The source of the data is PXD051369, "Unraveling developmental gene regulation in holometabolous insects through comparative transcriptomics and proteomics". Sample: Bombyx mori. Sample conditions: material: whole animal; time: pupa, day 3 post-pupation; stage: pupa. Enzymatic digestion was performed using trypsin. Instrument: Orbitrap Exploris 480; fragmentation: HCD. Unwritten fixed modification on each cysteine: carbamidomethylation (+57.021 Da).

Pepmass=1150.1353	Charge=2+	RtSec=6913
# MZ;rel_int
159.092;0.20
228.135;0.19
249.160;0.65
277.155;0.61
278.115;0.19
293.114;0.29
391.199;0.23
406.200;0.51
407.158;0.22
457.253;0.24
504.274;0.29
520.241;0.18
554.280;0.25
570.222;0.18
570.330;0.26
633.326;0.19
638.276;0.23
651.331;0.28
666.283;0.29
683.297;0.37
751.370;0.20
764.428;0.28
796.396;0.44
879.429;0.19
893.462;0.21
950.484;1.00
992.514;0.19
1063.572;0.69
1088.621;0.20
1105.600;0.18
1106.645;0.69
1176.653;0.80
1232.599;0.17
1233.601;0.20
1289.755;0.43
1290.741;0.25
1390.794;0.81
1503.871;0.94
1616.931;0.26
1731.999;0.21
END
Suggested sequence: IYEYNILTIILGELFDELK (very likely, 90%)
Modified residues: none; Formula: C110H171N21O32; Bonds covered: 13 of 18; From protein: Uncharacterized protein (101742613, A0A8R2AQY0); Taxon: Bombyx mori; Measured neutral mass: 2298.256 Da; Order not shown by the fragments: I1-Y2, Y4-N5, D16-K19
Ions assigned:
- 504.274: y4
- 651.331: y5
- 764.428: y6
- 893.462: y7
- 950.484: y8
- 1063.572: y9
- 1176.653: y10
- 1289.755: y11
- 1390.794: y12
- 1503.871: y13
- 1616.931: y14
- 277.155: b2
- 406.200: b3
- 683.297: b5
- 796.396: b6
- 633.326: y5-H2O
- 666.283: b5-NH3
- 992.514: b8-H2O
- 1105.600: b9-H2O
- 249.160: a2
- 228.135: internal NI
- 278.115: internal YN
- 293.114: internal YE
- 391.199: internal YNI
- 407.158: internal EYN
- 520.241: internal EYNI
- 570.222: internal YEYN